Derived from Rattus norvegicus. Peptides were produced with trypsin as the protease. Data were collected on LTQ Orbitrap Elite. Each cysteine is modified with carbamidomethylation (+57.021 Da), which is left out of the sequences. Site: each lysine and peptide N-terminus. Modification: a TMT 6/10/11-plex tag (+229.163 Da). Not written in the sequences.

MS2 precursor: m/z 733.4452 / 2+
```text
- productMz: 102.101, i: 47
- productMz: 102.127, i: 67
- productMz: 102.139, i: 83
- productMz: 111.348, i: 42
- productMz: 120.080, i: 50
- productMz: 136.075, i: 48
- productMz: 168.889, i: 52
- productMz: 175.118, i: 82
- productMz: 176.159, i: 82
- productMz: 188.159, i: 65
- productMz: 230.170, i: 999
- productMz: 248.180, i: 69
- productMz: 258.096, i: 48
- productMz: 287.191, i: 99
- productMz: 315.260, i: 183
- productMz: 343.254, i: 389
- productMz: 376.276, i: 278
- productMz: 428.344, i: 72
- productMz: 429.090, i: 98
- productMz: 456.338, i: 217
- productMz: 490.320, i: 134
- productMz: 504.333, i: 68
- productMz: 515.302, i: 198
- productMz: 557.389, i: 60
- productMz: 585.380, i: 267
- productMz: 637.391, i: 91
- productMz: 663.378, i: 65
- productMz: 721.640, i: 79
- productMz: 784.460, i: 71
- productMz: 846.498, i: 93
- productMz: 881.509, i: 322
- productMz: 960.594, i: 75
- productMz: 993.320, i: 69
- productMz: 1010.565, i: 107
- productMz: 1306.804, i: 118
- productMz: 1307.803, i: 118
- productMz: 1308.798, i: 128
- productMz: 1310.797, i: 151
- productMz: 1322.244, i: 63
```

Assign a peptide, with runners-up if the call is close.
LIEPFFNK
Estimated probability: 0.99

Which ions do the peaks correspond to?
F immonium	120.080
cleaved tag	230.170
a1	315.260
b1	343.254
y1	376.276
a2	428.344
b2	456.338
y2	490.320
a3	557.389
b3	585.380
y3	637.391
y4	784.460
y5	881.509

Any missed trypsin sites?
None.